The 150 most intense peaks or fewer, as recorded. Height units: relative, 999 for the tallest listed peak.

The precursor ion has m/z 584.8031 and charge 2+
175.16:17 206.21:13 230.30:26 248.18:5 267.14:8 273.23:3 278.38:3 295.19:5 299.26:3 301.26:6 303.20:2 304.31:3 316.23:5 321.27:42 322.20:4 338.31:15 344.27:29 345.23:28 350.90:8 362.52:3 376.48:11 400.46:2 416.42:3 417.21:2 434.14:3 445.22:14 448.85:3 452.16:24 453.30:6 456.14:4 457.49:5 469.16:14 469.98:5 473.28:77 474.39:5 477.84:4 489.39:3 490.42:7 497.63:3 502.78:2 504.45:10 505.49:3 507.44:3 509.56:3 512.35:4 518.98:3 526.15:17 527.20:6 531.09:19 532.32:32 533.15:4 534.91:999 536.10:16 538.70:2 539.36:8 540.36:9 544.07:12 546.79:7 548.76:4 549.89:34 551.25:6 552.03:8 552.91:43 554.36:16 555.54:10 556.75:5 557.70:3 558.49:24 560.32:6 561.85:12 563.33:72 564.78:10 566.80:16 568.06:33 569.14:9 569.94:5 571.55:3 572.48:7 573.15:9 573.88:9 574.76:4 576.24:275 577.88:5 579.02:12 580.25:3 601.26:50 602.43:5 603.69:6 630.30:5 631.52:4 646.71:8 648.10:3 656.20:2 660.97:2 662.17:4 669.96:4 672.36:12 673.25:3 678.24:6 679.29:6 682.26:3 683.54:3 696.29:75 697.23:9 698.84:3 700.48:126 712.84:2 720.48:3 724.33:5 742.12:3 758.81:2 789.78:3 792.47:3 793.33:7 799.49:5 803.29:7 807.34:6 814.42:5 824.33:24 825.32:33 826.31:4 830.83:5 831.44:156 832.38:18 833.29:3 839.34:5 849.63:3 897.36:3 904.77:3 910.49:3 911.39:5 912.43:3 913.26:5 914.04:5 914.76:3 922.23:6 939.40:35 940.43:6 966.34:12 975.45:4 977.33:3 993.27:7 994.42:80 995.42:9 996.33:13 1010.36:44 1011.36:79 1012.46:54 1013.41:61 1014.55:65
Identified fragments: 568.06 = y4+; 696.29 = y5+; 825.32 = y6+; 344.27 = b1+; 473.28 = b2+; 601.26 = b3+; 700.48 = b4+; 831.44 = b5+; 994.42 = b6+; 452.16 = y3-NH3+; 453.30 = y3-NH3+ isotope; 474.39 = b2+ isotope; 569.14 = y4+ isotope; 602.43 = b3+ isotope; 697.23 = y5+ isotope; 826.31 = y6+ isotope; 832.38 = b5+ isotope; 995.42 = b6+ isotope
Peptide matches:
  [TMT6plex]-NEQVMYR [high]
PTMs: a TMT 6/10/11-plex tag on the N-terminus | Formula: C47[13C]4H82N13[15N]O15S | Monoisotopic mass: 1167.5909 Da | Precursor error: +0.6 ppm | Share of listed intensity explained: 22% | Cleavages seen: 6 of 6 | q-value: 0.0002 | Source protein: Phosphatidylinositol 3,4,5-trisphosphate-dependent Rac exchanger 1 protein (Prex1, Q69ZK0) | Position in protein: 482-488 | Protein's organism: Mus musculus | Measured neutral mass: 1167.592 Da

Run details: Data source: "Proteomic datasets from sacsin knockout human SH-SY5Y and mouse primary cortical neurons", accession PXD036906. The sample derives from Mus musculus. The digesting enzyme was trypsin. The fragmentation method was CID. Expect fragment mass errors of up to 0.5 m/z.